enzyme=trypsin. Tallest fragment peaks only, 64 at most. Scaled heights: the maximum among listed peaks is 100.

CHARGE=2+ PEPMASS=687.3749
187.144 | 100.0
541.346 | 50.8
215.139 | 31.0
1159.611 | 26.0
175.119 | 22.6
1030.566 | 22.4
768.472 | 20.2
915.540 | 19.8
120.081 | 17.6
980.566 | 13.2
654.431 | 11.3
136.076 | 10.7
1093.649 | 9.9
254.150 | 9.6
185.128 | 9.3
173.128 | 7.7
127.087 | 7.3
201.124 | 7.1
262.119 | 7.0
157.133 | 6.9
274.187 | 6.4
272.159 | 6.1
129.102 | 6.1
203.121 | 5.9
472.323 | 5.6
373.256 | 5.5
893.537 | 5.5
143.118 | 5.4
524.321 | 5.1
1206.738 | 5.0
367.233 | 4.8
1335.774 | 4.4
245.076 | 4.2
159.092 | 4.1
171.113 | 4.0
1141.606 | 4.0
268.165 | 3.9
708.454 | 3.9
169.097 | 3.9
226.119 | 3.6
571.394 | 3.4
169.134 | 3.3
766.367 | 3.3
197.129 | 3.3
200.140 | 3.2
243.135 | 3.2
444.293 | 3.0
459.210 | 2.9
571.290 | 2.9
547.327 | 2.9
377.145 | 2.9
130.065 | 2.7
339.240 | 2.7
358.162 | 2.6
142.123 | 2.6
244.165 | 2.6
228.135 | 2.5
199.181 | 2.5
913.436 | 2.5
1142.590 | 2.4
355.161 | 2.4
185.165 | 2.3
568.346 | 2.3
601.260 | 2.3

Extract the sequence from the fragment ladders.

For the precursor at m/z 687.3749 in charge state 2+, the neutral mass is 1372.735 Da.

y ladder (C-terminus first), start = water + proton (19.018):
y1 175.119: +156.101 = R
y2 274.187: +99.068 = V
y3 373.256: +99.069 = V
y4 444.293: +71.037 = A
y5 541.346: +97.053 = P
y6 654.431: +113.085 = L/I
y7 768.472: +114.041 = N
y8 915.540: +147.068 = F
y9 1030.566: +115.026 = D
y10 1159.611: +129.045 = E
Subtract the last y ion from the whole peptide (MH+): 214.13 = a gap (could be L/I + T, in either order)

The b series is read from the N-terminus and starts from a proton (1.007):
b2 215.139: +214.132 = a gap (could be L/I + T, in either order)
b4 459.210: +244.071 = a gap (could be D + E, or M(+15.99) + P, in either order)

Combined: <214.132>EDFNLPAVVR. These steps give only the mass of each gap. L = Leu or Ile.

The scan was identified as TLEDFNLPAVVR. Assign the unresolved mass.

214.132 = TL (calculated 214.132)
Calculated mass 1372.735 Da; observed 1372.735 Da.

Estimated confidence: 99%
Fragment ions:
immonium F: 120.081
int(AV-CO): 143.118
int(PA): 169.097
int(AV): 171.113
y1: 175.119
a2: 187.144
b2-H2O: 197.129
int(NL-CO): 200.140
b2: 215.139
int(NL): 228.135
int(LE): 243.135
int(ED): 245.076
int(FN): 262.119
int(PAV): 268.165
y2: 274.187
int(LED): 358.162
int(PAVV): 367.233
y3: 373.256
int(DFN): 377.145
y4: 444.293
b4: 459.210
y5-NH3: 524.321
y5: 541.346
y6: 654.431
y7: 768.472
b8-NH3: 913.436
y8: 915.540
y9: 1030.566
y10-H2O: 1141.606
y10-NH3: 1142.590
y10: 1159.611